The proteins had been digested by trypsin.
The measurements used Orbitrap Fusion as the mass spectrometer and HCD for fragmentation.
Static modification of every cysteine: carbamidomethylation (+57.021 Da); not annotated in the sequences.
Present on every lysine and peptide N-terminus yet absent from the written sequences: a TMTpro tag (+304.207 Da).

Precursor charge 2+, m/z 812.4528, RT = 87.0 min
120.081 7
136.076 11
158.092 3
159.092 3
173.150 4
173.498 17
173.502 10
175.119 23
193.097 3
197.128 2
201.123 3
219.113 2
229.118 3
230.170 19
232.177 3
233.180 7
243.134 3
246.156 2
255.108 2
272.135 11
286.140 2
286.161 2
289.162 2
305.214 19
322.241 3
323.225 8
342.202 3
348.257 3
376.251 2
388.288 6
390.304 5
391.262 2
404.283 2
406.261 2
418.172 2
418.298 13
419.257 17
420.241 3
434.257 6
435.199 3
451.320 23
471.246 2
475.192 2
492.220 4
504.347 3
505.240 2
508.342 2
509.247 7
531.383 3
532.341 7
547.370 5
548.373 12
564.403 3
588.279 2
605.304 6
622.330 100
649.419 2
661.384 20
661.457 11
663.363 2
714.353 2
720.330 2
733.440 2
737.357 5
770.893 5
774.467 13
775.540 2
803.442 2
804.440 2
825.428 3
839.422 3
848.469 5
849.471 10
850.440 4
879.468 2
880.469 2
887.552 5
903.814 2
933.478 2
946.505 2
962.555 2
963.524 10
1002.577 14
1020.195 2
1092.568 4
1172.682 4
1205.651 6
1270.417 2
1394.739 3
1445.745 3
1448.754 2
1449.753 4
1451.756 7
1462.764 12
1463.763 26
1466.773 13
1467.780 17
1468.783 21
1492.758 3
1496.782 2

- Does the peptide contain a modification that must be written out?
  The answer is no.

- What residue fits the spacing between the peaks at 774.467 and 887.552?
  The two peaks differ by 113.085; this matches leucine or isoleucine (L/I), residue mass 113.084.

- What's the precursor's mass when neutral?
  From (m/z − 1.00728) × 2 we get 1622.891 Da.

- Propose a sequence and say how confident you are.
  NLELLDLGYNR
Chance of being right: 99%
Other candidates: none

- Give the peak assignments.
  622.330 y5, 175.119 y1, 661.384 b3, 305.214 cleaved tag, 419.257 b1, 1002.577 b6, 774.467 b4, 272.135 y2-NH3, 136.076 immonium Y, 963.524 y8, 532.341 b2, 509.247 y4, 605.304 y5-NH3, 1205.651 y10, 737.357 y6, 887.552 b5, 492.220 y4-NH3, 1092.568 y9, 1172.682 b8, 850.440 y7, 435.199 y3-NH3, 504.347 a2, 243.134 LE internal, 201.123 LD-CO internal, 158.092 y1-NH3, 229.118 LD internal, 342.202 LLD internal, 391.262 a1, 471.246 ELLD internal, 946.505 y8-NH3, 286.140 DLG internal, 803.442 prec-H2O++, 289.162 y2, 720.330 y6-NH3

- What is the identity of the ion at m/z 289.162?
  Assignment for m/z 289.162: y2, i.e. the last 2 residues (NR), charge 1+.

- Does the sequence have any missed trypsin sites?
  Zero missed sites.

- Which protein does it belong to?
  Leucine-rich repeat transmembrane neuronal protein 3 (Lrrtm3, D3ZAL8), residues 182 to 192.

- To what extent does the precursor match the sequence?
  The theoretical m/z is 812.4549, which gives an error of -2.6 ppm.